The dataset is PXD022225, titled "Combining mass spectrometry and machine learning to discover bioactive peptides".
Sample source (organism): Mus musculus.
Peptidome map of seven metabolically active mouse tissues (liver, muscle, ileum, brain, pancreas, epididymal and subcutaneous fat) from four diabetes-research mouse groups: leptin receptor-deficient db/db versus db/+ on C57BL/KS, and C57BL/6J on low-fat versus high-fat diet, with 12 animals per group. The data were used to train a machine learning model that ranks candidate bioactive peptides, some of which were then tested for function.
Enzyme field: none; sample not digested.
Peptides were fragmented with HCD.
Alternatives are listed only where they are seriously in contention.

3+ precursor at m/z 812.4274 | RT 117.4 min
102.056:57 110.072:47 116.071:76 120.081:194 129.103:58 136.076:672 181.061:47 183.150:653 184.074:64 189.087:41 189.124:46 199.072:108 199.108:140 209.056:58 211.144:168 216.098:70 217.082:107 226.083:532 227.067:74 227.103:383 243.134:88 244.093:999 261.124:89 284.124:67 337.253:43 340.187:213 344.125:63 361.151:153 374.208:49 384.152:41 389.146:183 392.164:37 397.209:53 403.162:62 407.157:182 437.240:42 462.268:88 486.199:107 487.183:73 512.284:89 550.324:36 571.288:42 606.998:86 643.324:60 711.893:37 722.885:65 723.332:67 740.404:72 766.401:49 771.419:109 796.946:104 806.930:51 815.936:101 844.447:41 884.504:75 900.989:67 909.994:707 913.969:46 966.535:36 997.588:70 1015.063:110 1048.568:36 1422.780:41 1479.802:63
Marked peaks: 102.056 [a1], 110.072 [imm H], 136.076 [imm Y], 183.150 [int PI-CO], 189.124 [y2], 199.108 [int PE-CO], 211.144 [int PI], 216.098 [a2], 226.083 [b2-H2O], 227.067 [b2-NH3], 227.103 [int PE], 243.134 [int EL], 244.093 [b2], 261.124 [int YP], 340.187 [int IPE], 374.208 [int YPI], 384.152 [int GPND], 389.146 [b3-H2O], 397.209 [int PELG], 407.157 [b3], 437.240 [int PIPE], 486.199 [b4-H2O], 487.183 [b4-NH3], 512.284 [y5], 550.324 [int PIPEL], 643.324 [y6], 711.893 [y13^2], 740.404 [y14^2], 771.419 [y7], 796.946 [y15^2], 884.504 [y8], 900.989 [y17-H2O^2], 909.994 [y17^2], 966.535 [y18^2], 997.588 [y9], 1015.063 [y19^2], 1422.780 [y13], 1479.802 [y14]
Top candidate: ENYPIPELGPNDVLLKMHSVGI
Confidence: 99%
Mods: none
Molecular formula: C110H175N27O33S
Monoisotopic mass: 2434.2566 Da
Precursor mass error: +1.5 ppm
Share of listed intensity explained: 78%
Bonds covered: 13 of 21
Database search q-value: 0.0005
Protein match: Sorbitol dehydrogenase (Sord, Q64442)
Position in protein: 23-44
Precursor neutral mass: 2434.260 Da
Residues the ladder does not order: E1-N2, P6-E7, P10-V13, H18-V20, G21-I22